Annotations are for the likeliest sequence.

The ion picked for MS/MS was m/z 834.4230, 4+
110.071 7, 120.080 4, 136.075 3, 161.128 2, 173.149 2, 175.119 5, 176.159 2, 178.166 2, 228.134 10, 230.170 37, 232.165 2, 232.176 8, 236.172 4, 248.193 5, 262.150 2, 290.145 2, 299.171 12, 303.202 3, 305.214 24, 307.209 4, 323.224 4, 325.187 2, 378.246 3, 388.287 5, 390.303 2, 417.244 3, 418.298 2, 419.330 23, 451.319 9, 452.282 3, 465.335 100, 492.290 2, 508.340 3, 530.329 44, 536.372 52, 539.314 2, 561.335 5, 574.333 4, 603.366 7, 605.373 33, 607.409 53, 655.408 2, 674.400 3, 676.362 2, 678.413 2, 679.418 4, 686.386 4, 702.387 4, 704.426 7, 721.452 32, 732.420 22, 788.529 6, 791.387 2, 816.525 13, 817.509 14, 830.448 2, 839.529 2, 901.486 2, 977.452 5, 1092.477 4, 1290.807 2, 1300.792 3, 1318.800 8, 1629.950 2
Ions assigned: 120.08 is imm(F) | 175.12 is y1 | 262.15 is y2 | 305.21 is tag ion | 452.28 is b1 | 539.31 is b2 | 561.34 is y5 | 676.36 is y6 | 686.39 is b3 | 791.39 is y7 | 977.45 is y9 | 1092.48 is y10 | 1290.81 is a6 | 1300.79 is b6-H2O | 1318.80 is b6 | 1629.95 is b9
Hits:
* (tmtpro)-FSFLSK(tmtpro)PVDENNQQDGEDDSLVSR, probability 90%
Calculated mass: 3333.6610 Da; Mass error: +0.6 ppm; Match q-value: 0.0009; Species: Mus musculus; Stretches of unproven order: L4-K6, P7-D9, E10-Q14, G16-E17, S20-V22

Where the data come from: The material is from Mus musculus. Sample conditions: material: chondrocytes; extract: total protein (unenriched); fraction: 12. Protein digestion was performed with trypsin. Instrument used: Orbitrap Fusion Lumos.